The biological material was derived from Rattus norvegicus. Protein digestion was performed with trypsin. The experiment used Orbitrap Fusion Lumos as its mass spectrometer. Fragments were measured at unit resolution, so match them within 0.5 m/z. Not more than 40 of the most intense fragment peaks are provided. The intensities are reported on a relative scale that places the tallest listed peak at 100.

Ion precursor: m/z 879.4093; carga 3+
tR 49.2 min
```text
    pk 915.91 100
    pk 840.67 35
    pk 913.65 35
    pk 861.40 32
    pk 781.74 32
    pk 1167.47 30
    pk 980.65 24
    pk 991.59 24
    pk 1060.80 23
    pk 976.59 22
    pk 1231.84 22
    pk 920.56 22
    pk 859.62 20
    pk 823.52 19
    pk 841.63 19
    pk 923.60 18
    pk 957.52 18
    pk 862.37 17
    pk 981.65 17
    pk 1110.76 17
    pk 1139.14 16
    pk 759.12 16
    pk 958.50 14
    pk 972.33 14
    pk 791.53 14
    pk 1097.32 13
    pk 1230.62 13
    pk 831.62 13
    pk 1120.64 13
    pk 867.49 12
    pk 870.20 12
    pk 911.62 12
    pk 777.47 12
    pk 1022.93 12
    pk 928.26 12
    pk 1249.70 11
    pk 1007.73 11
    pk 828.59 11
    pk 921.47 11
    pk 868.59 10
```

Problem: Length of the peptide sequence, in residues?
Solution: It has 22 residues.

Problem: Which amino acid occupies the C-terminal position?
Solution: Arginine, written R.

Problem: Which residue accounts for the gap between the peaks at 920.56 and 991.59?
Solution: The gap comes to 71.03. The residue that fits is alanine (A), residue mass 71.04.

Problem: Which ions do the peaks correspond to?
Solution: 791.53 = y6, 920.56 = y7 +E, 991.59 = y8 +A, 1120.64 = y9 +E, 1249.70 = y10 +E, 840.67 = y14++, 828.59 = b7, 957.52 = b8 +E, 759.12 = b13++, 823.52 = b14++ +E, 923.60 = b16++ +AE, 1110.76 = b19++ +DQM, 1167.47 = b20++ +L, 1231.84 = b21++ +E, 921.47 = y7 iso1

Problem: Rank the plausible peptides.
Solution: SLQKENQEPLGYEEAEDQMLER 99%

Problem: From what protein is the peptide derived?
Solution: Nestin (Nes, P21263), residues 828 to 849.